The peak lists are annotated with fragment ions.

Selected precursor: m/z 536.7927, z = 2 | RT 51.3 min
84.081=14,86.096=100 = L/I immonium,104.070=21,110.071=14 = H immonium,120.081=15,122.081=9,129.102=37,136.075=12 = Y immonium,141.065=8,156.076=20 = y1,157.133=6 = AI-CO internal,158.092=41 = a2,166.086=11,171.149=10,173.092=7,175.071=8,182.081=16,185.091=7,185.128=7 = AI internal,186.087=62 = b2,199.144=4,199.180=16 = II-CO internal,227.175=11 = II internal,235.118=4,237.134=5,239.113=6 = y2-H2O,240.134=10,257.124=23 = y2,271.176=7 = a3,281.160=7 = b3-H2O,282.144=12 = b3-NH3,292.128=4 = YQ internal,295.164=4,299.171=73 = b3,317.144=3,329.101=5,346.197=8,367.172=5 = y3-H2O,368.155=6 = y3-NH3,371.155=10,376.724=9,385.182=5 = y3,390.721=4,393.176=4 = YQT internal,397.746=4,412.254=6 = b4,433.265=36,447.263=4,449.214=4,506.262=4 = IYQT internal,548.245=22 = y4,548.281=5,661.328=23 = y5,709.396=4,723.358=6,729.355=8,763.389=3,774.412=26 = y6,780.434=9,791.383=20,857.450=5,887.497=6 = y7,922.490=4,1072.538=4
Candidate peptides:
  NAIIIYQTH (0.99)
Modified residues: none; Formula: C49H77N13O14; Mass error: -0.4 ppm; Share of listed intensity explained: 61%; Bond coverage: 7 of 8; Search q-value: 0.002; Residues whose order the peaks leave open: N1-A2

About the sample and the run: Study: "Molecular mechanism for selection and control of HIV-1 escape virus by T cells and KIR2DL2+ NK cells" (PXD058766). Species in the dataset: Homo sapiens and Human immunodeficiency virus 1. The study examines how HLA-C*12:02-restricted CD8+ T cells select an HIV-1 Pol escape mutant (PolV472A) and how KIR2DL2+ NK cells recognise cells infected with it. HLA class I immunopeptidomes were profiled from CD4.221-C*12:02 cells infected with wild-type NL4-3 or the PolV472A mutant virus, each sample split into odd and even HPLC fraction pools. Experimental condition: strain: CD4.221-C*12:02; material: B lymphoblastoid cells; treatment: HIV-1 NL4-3 infection; genotype: virus wild type; time: 3 days post infection; extract: HLA class I peptides (W6/32 immunoprecipitation); fraction: even fraction pool. The peptides under study were measured in the absence of a protease digestion step. The mass spectrometer used for acquisition was Q Exactive HF.